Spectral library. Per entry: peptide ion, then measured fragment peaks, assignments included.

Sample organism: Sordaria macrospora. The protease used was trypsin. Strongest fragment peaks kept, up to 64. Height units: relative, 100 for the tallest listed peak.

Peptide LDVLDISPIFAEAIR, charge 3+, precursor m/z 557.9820
(120.079, 37.28) [Imm-F] (126.479, 1.70) (157.097, 1.42) (175.119, 10.88) [y_1] (183.113, 5.47) (183.149, 18.29) [internal-PI-CO]
(185.165, 3.58) [internal-VL-CO] (187.109, 2.70) [internal-DV-CO] (191.118, 3.69) [internal-FA-CO] (201.087, 1.21) [internal-AE] (201.123, 10.97) [a_2] (211.144, 8.51) [internal-PI]
(213.160, 1.46) [internal-VL] (215.102, 2.92) [internal-DV] (219.113, 4.75) [internal-FA] (229.118, 16.99) [b_2] (271.176, 1.52) [y_2-NH3] (272.126, 1.60) [internal-AEA]
(288.203, 3.78) [y_2] (298.141, 2.24) [internal-DIS-H2O] (298.177, 4.11) [internal-ISP] (300.192, 1.27) [a_3] (315.178, 1.99) (316.150, 2.03) [internal-DIS]
(328.186, 22.12) [b_3] (342.205, 3.39) (351.136, 8.50) (353.698, 1.19) [y_6 2+] (359.239, 15.95) [y_3] (379.133, 1.30)
(396.250, 1.38) (397.208, 5.93) (411.221, 1.69) (413.274, 2.13) [a_4] (415.218, 1.97) (419.191, 2.13) [internal-FAEA]
(429.237, 3.60) [internal-LDIS] (441.271, 3.92) [b_4] (443.215, 7.84) [internal-DVLD] (457.229, 1.60) (458.763, 1.77) [y_8 2+] (470.276, 1.13) [y_4-H2O]
(488.284, 26.93) [y_4] (510.292, 4.70) (526.281, 1.46) (528.300, 1.30) [a_5] (538.285, 3.04) [b_5-H2O] (544.265, 1.32)
(556.300, 14.06) [b_5] (625.317, 10.30) (643.330, 4.01) (669.379, 1.59) [b_6] (706.388, 100.00) [y_6] (728.415, 1.22) [a_7]
(736.386, 3.50) (738.406, 7.02) [b_7-H2O] (756.417, 5.19) [b_7] (819.472, 18.04) [y_7] (853.456, 5.46) [b_8] (916.523, 37.18) [y_8]
(966.543, 1.48) [b_9] (1003.550, 8.95) [y_9] (1116.625, 1.58) [y_10] (1231.656, 2.39) [y_11]
How sure: firm

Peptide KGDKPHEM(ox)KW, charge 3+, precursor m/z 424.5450
(126.438, 8.20) (126.459, 6.30) (129.102, 100.00) (130.064, 7.56) (141.102, 3.61) (153.192, 3.52)
(155.388, 3.64) (159.092, 76.03) [Imm-W] (175.081, 3.70) (181.233, 3.22) (188.071, 55.91) (196.990, 4.82)
(197.011, 5.13) (205.097, 15.01) [y_1] (212.140, 4.40) (226.118, 4.74) (235.119, 5.45) (276.140, 4.32)
(283.139, 4.30) [b_3-H2O] (299.338, 3.99) (301.150, 5.75) [b_3] (301.787, 4.95) (323.669, 6.90) [b_6-NH3 2+] (355.767, 3.85)
(397.536, 24.55) (403.212, 9.01) [p-CH4SO 3+] (406.817, 4.37) (418.871, 18.15) [p-NH3 3+] (438.219, 4.36) (502.764, 4.94)
(534.265, 4.02) [b_9 2+] (540.267, 20.08) [y_9-CH4SO 2+] (572.262, 29.81) [y_9 2+] (575.293, 5.44) (664.302, 6.03) (746.326, 5.71) [y_5]
(779.369, 6.38) (843.377, 11.20) [y_6] (902.143, 5.77) (939.431, 6.17) [b_8] (1069.518, 8.82)
How sure: firm

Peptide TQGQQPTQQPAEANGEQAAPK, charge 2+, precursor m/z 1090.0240
(186.083, 5.34) (212.103, 1.95) [b_2-H2O] (226.156, 3.67) [y_2-H2O] (230.113, 18.66) [b_2] (244.165, 28.30) [y_2] (257.124, 3.56) [internal-QQ]
(287.134, 1.67) [b_3] (297.119, 7.56) (304.161, 4.17) (309.156, 1.80) [internal-QPT-H2O] (314.146, 8.22) [internal-QGQ] (315.202, 6.51) [y_3]
(327.168, 3.24) [internal-QPT] (344.190, 2.16) (380.156, 1.96) (386.239, 3.21) [y_4] (398.167, 1.74) [b_4-NH3] (415.192, 10.90) [b_4]
(432.219, 10.07) (438.200, 2.15) (455.225, 14.20) [internal-QQPT] (514.298, 3.83) [y_5] (525.240, 4.68) [b_5-H2O] (526.231, 8.59) [b_5-NH3]
(543.251, 26.95) [b_5] (566.261, 2.04) (688.307, 1.85) (700.365, 5.17) [y_7] (701.355, 1.72) (758.372, 2.28)
(797.343, 2.00) (814.396, 10.97) [y_8] (819.405, 10.61) (851.388, 4.52) [b_8-H2O] (868.389, 2.04) (869.405, 6.63) [b_8]
(874.425, 6.07) [y_17-NH3 2+] (885.445, 12.13) [y_9] (887.424, 1.66) (939.408, 7.26) (962.437, 1.79) (963.419, 2.20)
(979.444, 7.96) [b_9-H2O] (997.470, 9.88) [b_9] (998.460, 7.21) (1014.478, 3.09) [y_10] (1015.465, 2.38) (1017.405, 2.67)
(1086.502, 2.07) (1165.539, 4.77) (1182.571, 100.00) [y_12] (1293.607, 12.19) [y_13-NH3] (1294.597, 13.72) [b_12] (1310.614, 11.15) [y_13]
(1394.636, 5.48) (1421.672, 1.82) [y_14-NH3] (1422.652, 4.68) (1439.679, 5.40) (1522.681, 1.98) (1540.732, 2.19)
(1619.749, 7.31) [y_16-NH3] (1636.794, 46.14) [y_16] (1637.797, 58.64) [y_16 iso1] (1748.769, 2.74)
How sure: firm